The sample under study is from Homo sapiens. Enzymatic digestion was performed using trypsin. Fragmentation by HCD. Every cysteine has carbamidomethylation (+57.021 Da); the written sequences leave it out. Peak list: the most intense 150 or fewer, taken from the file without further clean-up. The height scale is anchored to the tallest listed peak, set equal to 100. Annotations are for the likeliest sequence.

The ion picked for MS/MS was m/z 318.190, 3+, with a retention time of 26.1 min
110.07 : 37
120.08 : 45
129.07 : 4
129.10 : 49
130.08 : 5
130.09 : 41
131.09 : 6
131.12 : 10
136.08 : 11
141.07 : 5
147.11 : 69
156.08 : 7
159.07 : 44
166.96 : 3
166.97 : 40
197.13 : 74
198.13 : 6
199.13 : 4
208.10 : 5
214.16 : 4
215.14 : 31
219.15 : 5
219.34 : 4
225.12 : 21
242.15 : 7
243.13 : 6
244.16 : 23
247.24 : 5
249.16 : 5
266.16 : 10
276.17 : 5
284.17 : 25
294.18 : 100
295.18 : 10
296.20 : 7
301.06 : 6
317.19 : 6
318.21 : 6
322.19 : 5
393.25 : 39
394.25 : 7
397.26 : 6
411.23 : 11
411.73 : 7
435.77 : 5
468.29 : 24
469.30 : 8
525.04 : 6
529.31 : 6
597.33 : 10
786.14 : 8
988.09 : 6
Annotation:
110.07: immonium H
129.10: y1-H2O
130.09: y1-NH3
131.09: y1-NH3 isotope
147.11: y1
199.13: y3 2+
214.16: a2
225.12: b2-NH3
242.15: b2
266.16: y2-H2O
284.17: y2
397.26: y3
411.23: y7-NH3 2+
411.73: y7-NH3 2+ isotope
468.29: y4
469.30: y4 isotope
597.33: y5
Matches:
- LQLEAIHK with an M+1 precursor 85%
Chemical formula: C43H74N12O12; Bond coverage: 6 of 7; From protein: General transcription factor 3C polypeptide 2 (GTF3C2, Q8WUA4); Protein's organism: Homo sapiens; Residues whose order the peaks leave open: L1-Q2